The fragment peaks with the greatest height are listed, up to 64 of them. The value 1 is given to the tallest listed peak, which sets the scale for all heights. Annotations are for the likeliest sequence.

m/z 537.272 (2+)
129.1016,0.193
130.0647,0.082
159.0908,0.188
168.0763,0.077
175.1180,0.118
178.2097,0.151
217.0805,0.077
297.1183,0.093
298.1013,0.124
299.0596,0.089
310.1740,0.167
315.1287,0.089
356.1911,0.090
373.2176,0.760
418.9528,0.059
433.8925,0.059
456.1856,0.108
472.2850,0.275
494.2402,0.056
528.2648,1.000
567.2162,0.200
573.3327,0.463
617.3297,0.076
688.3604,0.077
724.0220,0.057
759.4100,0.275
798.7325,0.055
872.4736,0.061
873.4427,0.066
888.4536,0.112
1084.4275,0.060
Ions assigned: y_1 (175.1180); y_3 (373.2176); y_4 (472.2850); y_5 (573.3327); y_6 (759.4100); y_7 (888.4536); b_3 (315.1287); y_3-NH3 (356.1911); b_2-H2O (168.0763); b_3-H2O (297.1183); b_3-NH3 (298.1013); parent-H2O++ (528.2648); immonium W (159.0908)
ID: QGEWTVPTR
How sure: high, 99%
Elemental formula: C47H72N14O15 | Theoretical neutral mass: 1072.5302 Da | Intensity explained: 68% | Bonds covered: 6 of 8 | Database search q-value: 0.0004 | Protein match: DUF1707 domain-containing protein (MSMEG_2585, A0QVI4) | Position in protein: 88-96 | Organism: Mycolicibacterium smegmatis

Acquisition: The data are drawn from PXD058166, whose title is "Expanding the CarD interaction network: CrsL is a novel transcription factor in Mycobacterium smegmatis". Organism: Mycolicibacterium smegmatis. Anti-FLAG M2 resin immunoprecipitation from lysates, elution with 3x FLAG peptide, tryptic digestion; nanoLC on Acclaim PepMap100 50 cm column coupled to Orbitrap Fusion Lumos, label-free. Sample details: material: cells; genotype: ApeB-FLAG; treatment: anhydrotetracycline induction; dose: 10 ng/mL anhydrotetracycline; time: stationary phase (24 h); medium: Middlebrook 7H9 with 0.2% glycerol and 0.05% Tween 80; extract: anti-FLAG immunoprecipitation eluate. The proteins underwent trypsin digestion. Acquisition: HCD on Orbitrap Fusion Lumos.